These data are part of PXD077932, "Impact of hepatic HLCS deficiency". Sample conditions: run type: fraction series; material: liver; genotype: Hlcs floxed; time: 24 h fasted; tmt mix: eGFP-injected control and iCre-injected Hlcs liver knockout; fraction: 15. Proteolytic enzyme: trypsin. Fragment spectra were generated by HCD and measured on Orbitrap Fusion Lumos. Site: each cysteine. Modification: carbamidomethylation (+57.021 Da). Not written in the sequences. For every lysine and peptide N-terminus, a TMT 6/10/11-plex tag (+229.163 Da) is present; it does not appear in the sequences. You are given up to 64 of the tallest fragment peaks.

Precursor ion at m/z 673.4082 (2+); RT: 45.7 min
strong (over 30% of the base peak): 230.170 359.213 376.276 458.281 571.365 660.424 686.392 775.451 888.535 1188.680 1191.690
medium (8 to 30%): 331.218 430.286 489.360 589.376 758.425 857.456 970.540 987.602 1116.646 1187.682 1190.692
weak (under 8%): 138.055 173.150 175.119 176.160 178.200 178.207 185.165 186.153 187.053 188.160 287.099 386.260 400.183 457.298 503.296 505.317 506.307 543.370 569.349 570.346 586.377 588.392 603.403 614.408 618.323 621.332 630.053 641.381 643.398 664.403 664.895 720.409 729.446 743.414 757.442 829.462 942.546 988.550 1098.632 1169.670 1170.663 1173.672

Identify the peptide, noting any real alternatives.
EVIN[Deamidated]GNIK (confidence 0.99)

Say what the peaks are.
660.424 [y4+]; 686.392 [b4+]; 775.451 [y5+]; 359.213 [b1+]; 458.281 [b2+]; 230.170 [intact tag]; 571.365 [b3+]; 376.276 [y1+]; 888.535 [y6+]; 857.456 [b6+]; 331.218 [a1+]; 430.286 [a2+]; 987.602 [y7+]; 489.360 [y2+]; 970.540 [b7+]; 758.425 [y5-NH3+]; 603.403 [y3+]; 543.370 [a3+]; 942.546 [a7+]; 664.403 [precursor-H2O++]; 829.462 [a6+]; 743.414 [b5+]; 664.895 [precursor-NH3++]; 287.099 [internal-N[Deamidated]GN]; 586.377 [y3-NH3+]; 643.398 [y4-NH3+]; 400.183 [internal-IN[Deamidated]GN]

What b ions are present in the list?
b1, b2, b3, b4, b5, b6 and b7.

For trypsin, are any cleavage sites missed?
Count: 0.